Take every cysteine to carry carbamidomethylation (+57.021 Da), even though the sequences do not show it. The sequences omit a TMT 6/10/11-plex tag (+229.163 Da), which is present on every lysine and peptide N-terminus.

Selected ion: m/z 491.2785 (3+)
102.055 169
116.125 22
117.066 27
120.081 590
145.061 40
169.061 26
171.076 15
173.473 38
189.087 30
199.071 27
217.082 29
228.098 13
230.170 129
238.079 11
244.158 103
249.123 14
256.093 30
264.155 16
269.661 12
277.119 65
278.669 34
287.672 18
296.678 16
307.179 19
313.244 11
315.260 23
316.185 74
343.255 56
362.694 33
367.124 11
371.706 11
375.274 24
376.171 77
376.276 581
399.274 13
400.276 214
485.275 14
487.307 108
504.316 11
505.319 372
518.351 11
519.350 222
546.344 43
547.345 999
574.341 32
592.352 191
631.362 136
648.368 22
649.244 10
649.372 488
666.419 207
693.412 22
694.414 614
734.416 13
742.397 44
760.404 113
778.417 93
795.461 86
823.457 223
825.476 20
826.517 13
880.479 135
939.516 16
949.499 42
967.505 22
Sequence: LGFFEGSEK
Confidence: 0.99
Chemical formula: C63[13C]8H108N12[15N]2O19; Calculated mass: 1470.8124 Da; Precursor error: +0.8 ppm; Explained intensity: 91%; Bonds covered: 8 of 8; Protein's organism: Chlamydomonas reinhardtii; Neutral mass: 1470.814 Da; Order not fixed by the main ion series: none
Ion assignments:
ion	m/z
y1 +K	376.28
y2 +E	505.32
y3 +S	592.35
y3(2+)	296.68
y4 +G	649.37
y5 +E	778.42
b1 +L	343.26
b2 +G	400.28
b3 +F	547.35
b4 +F	694.41
b5 +E	823.46
b6 +G	880.48
b7 +S	967.51
y2-18	487.31
y2-18(2+)	244.16
y3-18	574.34
y3-18(2+)	287.67
y4-18	631.36
y4-18(2+)	316.19
y5-18	760.40
b7-18	949.50
a1	315.26
a3	519.35
a4	666.42
a5	795.46
a7	939.52
p-18(3+)	485.28
internal GS-28	117.07
internal GS	145.06
internal SE-28	189.09
internal SE-18	199.07
internal SE	217.08
internal FE-28	249.12
internal FE	277.12
Imm-E	102.06
Imm-F	120.08
cleaved tag	230.17

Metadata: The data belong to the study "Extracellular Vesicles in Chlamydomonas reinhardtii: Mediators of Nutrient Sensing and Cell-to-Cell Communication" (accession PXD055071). Sample origin: Chlamydomonas reinhardtii. Conditions of this sample: material: extracellular vesicles from culture medium. Cleaved with trypsin. Spectra were acquired by HCD fragmentation; the instrument was Orbitrap Fusion.